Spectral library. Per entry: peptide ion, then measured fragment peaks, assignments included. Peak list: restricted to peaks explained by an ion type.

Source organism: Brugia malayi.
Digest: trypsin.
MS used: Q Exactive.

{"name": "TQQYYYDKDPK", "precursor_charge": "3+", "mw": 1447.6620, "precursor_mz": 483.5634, "mass": [101.071, 101.108, 129.102, 130.086, 136.075, 147.113, 202.118, 212.102, 226.154, 227.139, 230.113, 244.129, 244.165, 264.134, 292.128, 299.138, 327.133, 341.145, 358.171, 359.155, 407.191, 455.191, 504.208, 521.237, 522.218, 594.745, 603.258, 610.281, 667.271, 765.377], "abundance": [0.14, 0.05, 0.55, 0.17, 0.94, 0.33, 0.03, 0.05, 0.18, 0.03, 0.27, 0.09, 1.00, 0.07, 0.04, 0.12, 0.04, 0.06, 0.05, 0.09, 0.03, 0.03, 0.04, 0.02, 0.13, 0.05, 0.07, 0.03, 0.03, 0.02], "label": ["imm(Q)", "imm(K)", "y1-18", "y1-17", "imm(Y)", "y1", "a2", "b2-18", "y2-18", "y2-17", "b2", "int. DK", "y2", "int. QY-28", "int. QY", "int. YY-28", "int. YY", "b3-17", "b3", "int. DKD", "y9^3", "int. QYY", "b4-17", "b4", "int. YDKD", "b9-17^2", "b9^2", "y9^2", "b5-17", "y6"]}
Match probability: 98%

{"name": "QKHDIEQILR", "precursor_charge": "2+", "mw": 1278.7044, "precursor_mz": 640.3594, "mass": [101.071, 102.055, 110.071, 112.087, 158.092, 175.118, 201.123, 229.117, 239.149, 240.098, 240.133, 253.092, 257.160, 258.108, 271.175, 288.203, 366.177, 371.191, 486.219, 492.217, 495.217, 512.281, 529.344, 631.352, 631.846, 658.386, 771.469, 886.496, 1006.532, 1023.557], "abundance": [0.11, 0.06, 0.63, 0.09, 0.04, 0.28, 0.09, 0.04, 0.35, 0.05, 0.11, 0.22, 0.05, 0.13, 0.05, 0.05, 0.04, 0.04, 0.03, 0.04, 0.03, 0.33, 0.09, 0.69, 1.00, 0.14, 0.22, 0.36, 0.04, 0.38], "label": ["a1", "imm(E)", "imm(H)", "imm(R-17)", "y1-17", "y1", "int. DI-28", "int. DI", "b2-18", "int. EQ-18", "b2-17", "int. HD", "b2", "int. EQ", "y2-17", "y2", "int. HDI", "int. IEQ", "int. DIEQ", "b4-17", "int. HDIE", "y8^2", "y4", "parent-18^2", "parent-17^2", "y5", "y6", "y7", "y8-17", "y8"]}
Match probability: 99%

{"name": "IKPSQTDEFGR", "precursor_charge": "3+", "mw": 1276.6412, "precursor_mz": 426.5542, "mass": [101.071, 102.055, 120.080, 157.097, 158.092, 175.118, 185.091, 215.113, 217.081, 232.139, 242.185, 245.076, 277.668, 295.139, 313.150, 362.181, 379.207, 420.551, 490.238, 508.249, 509.730, 518.736, 529.225, 573.779, 582.781, 623.275, 724.323, 835.352, 939.411], "abundance": [0.16, 0.26, 1.00, 0.21, 0.21, 0.39, 0.21, 0.13, 0.13, 0.38, 0.20, 0.13, 0.12, 0.11, 0.13, 0.10, 0.58, 0.12, 0.10, 0.52, 0.24, 0.27, 0.08, 0.16, 0.18, 0.52, 0.31, 0.09, 0.17], "label": ["imm(Q)", "imm(E)", "imm(F)", "int. PS-28", "y1-17", "y1", "int. PS", "y2-17", "int. TD", "y2", "b2", "int. DE", "b5^2", "int. PSQ-18", "int. PSQ", "y3-17", "y3", "parent-18^3", "y4-18", "y4", "y9-18^2", "y9^2", "int. PSQTD", "y10-18^2", "y10^2", "y5", "y6", "y7-17", "y8"]}
Match probability: 99%

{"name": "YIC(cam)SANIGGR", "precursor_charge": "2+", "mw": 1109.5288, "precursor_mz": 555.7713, "mass": [112.087, 131.081, 133.043, 136.075, 141.065, 158.092, 159.076, 175.118, 186.087, 200.139, 215.114, 220.075, 228.133, 230.058, 232.140, 248.069, 249.159, 272.135, 273.118, 277.154, 289.161, 301.095, 319.107, 402.245, 408.691, 409.185, 417.697, 433.149, 437.185, 474.239, 499.258, 516.288, 547.256, 570.298, 587.325, 674.356, 816.375, 817.363, 834.386, 947.468], "abundance": [0.02, 0.02, 0.13, 0.68, 0.01, 0.04, 0.02, 0.04, 0.02, 0.02, 0.02, 0.03, 0.01, 0.02, 0.04, 0.04, 0.70, 0.02, 0.02, 0.18, 0.11, 0.05, 0.05, 0.04, 0.04, 0.02, 0.24, 0.03, 0.08, 0.05, 0.02, 0.10, 0.02, 0.01, 0.11, 0.37, 0.03, 0.02, 1.00, 0.04], "label": ["imm(R-17)", "int. SA-28", "imm(C(cam))", "imm(Y)", "int. SA-18", "y1-17", "int. SA", "y1", "int. AN", "int. NI-28", "y2-17", "int. C(cam)S-28", "int. NI", "int. C(cam)S-18", "y2", "int. C(cam)S", "a2", "y3-17", "int. SAN", "b2", "y3", "int. C(cam)SA-18", "int. C(cam)SA", "y4", "y8-18^2", "a3", "y8^2", "int. C(cam)SAN", "b3", "y9^2", "y5-17", "y5", "parent-17^2", "y6-17", "y6", "y7", "y8-18", "y8-17", "y8", "y9"]}
Match probability: 99%